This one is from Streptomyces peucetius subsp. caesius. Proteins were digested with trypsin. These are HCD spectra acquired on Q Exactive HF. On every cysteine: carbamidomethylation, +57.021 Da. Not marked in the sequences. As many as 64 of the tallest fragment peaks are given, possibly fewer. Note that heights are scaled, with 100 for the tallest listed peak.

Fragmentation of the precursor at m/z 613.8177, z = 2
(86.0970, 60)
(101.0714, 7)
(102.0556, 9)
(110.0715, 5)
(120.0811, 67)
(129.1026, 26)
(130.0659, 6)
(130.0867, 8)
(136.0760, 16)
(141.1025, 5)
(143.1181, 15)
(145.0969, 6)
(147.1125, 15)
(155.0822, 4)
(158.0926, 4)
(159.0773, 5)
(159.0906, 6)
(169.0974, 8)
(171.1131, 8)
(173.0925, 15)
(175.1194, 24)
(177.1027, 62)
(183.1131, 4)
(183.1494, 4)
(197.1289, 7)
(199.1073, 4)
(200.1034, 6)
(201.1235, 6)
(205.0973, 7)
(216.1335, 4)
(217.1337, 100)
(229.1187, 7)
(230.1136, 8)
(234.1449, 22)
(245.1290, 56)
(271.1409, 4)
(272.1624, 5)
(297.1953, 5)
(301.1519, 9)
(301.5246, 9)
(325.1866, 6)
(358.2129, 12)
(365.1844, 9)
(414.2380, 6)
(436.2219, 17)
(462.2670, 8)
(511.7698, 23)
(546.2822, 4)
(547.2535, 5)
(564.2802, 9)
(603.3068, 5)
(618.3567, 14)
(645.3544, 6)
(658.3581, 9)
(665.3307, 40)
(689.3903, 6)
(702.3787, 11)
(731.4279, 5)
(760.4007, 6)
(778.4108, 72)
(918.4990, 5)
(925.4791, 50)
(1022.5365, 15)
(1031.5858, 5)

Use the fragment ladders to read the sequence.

Precursor neutral mass is 1225.621 Da (m/z 613.8177, charge state 2+).

y ions: C-terminus first, starting mass water plus a proton (19.018):
y1 147.1125: +128.0947 = K
y2 234.1449: +87.0324 = S
y3 365.1844: +131.0395 = M
y4 436.2219: +71.0375 = A
y5 564.2802: +128.0583 = Q
y6 665.3307: +101.0505 = T
y7 778.4108: +113.0801 = L/I
y8 925.4791: +147.0683 = F
y9 1022.5365: +97.0574 = P
Between the last y ion and the whole peptide (MH+): 204.09 = tentatively F + G, order unknown

That gives <gap 204.09>PFLTQAMSK; these steps do not settle the rest. I and L are not distinguished.

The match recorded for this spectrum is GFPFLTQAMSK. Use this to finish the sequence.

- GF: calculated 204.090, observed 204.09
The whole peptide comes to 1225.617 Da, against 1225.621 measured.

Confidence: very high
Annotated peaks: 147.1125 = y1, 234.1449 = y2, 365.1844 = y3, 436.2219 = y4, 564.2802 = y5, 665.3307 = y6, 778.4108 = y7, 925.4791 = y8, 1022.5365 = y9, 511.7698 = y9^2+, 205.0973 = b2, 129.1026 = y1-H2O, 130.0867 = y1-NH3, 216.1335 = y2-H2O, 547.2535 = y5-NH3, 760.4007 = y7-H2O, 177.1027 = a2, 200.1034 = internal QA, 217.1337 = internal FP-CO, 230.1136 = internal TQ, 245.1290 = internal FP, 301.1519 = internal TQA, 358.2129 = internal PFL, 658.3581 = internal PFLTQA, 86.0970 = immonium L/I, 101.0714 = immonium Q, 120.0811 = immonium F